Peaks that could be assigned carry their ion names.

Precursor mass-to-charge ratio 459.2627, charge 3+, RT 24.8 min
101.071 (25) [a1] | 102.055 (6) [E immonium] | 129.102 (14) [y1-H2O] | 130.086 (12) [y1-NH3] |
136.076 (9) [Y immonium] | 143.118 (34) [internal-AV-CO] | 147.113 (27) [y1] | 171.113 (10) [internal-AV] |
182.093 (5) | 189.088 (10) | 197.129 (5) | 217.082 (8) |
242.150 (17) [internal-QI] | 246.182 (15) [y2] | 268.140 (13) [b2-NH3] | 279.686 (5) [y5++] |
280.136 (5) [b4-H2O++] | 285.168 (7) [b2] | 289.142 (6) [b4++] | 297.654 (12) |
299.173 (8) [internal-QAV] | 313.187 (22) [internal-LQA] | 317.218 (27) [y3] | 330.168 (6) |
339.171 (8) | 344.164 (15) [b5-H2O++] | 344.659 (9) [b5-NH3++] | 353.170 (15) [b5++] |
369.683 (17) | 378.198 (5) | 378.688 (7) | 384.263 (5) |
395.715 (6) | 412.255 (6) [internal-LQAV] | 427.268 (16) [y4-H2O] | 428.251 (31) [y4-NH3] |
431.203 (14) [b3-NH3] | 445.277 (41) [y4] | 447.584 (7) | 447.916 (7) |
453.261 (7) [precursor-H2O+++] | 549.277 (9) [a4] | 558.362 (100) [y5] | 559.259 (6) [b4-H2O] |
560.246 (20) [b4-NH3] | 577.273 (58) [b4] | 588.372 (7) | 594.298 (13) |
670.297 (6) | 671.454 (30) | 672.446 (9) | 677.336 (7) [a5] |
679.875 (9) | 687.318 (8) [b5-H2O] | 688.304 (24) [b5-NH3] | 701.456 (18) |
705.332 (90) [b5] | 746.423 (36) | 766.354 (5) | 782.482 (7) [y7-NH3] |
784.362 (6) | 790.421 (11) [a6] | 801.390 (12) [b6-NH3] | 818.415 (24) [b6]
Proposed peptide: QRYEQILQAVK
Confidence in the match: 99%
Other possibilities: none close
Modified residues: none
Elemental formula: C61H102N18O18
Mass error: +3.1 ppm
Explained intensity: 76%
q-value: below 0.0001
Protein: Peptidase S8 and S53 subtilisin kexin sedolisin (Celly_1303, F0RH90)
Location: 177-187
Observed mass: 1374.766 Da
Residues whose order the peaks leave open: Q1-R2, Y3-E4

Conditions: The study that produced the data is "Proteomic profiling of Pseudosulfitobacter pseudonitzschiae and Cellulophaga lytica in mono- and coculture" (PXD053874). Organisms in this study: Cellulophaga lytica and Pseudosulfitobacter pseudonitzschiae. Conditions of this sample: material: cells from agar colonies; medium: RMAR agar (1.2% agar). Cleaved with trypsin. The measurements used Orbitrap Exploris 480 as the mass spectrometer and HCD for fragmentation.